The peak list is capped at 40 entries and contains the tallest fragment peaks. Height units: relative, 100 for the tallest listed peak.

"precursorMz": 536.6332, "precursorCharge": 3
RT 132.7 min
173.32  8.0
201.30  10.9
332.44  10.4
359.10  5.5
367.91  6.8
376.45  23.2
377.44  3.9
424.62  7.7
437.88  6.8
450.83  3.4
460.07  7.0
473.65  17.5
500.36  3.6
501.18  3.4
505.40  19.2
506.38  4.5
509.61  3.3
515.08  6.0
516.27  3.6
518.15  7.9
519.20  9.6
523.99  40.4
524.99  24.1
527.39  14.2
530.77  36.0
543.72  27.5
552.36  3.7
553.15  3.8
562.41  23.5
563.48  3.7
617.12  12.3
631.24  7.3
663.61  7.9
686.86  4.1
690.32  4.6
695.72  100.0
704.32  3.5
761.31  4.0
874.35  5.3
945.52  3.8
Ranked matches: {"TVENFVALATGEK[+229.1629]": "99%"}
Modified residues: a TMT 6/10/11-plex tag on K13
Chemical formula: C69[13C]4H119N16[15N]O23
Theoretical neutral mass: 1606.8769 Da
Mass error: +0.5 ppm
Bond coverage: 9 of 12
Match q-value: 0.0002
From protein: Peptidyl-prolyl cis-trans isomerase C (Ppic, P30412)
Residues whose order the peaks leave open: T1-V2, E3-F5
Assignments:
173.32 a2
201.30 b2
332.44 y4++
367.91 y5++
376.45 y1
377.44 y1 iso1
424.62 y6++
437.88 b8++
460.07 y7++
473.65 b9++
505.40 y2
506.38 y2 iso1
509.61 y8++
523.99 b10++
530.77 prec-H2O+++
543.72 b11-H2O++
552.36 b11++
562.41 y3
563.48 y3 iso1
617.12 b12++
663.61 y4
690.32 b6
695.72 y11-H2O++
761.31 b7
945.52 b9

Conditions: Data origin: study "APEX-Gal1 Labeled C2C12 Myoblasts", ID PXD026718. Derived from Mus musculus. Conditions of this sample: strain: C2C12; material: myoblast cells; treatment: APEX-galectin-1 proximity labeling; extract: streptavidin enrichment of biotinylated proteins. Protein digestion was performed with trypsin. Run on Orbitrap Fusion, fragmented with CID. Expect fragment mass errors of up to 0.5 m/z.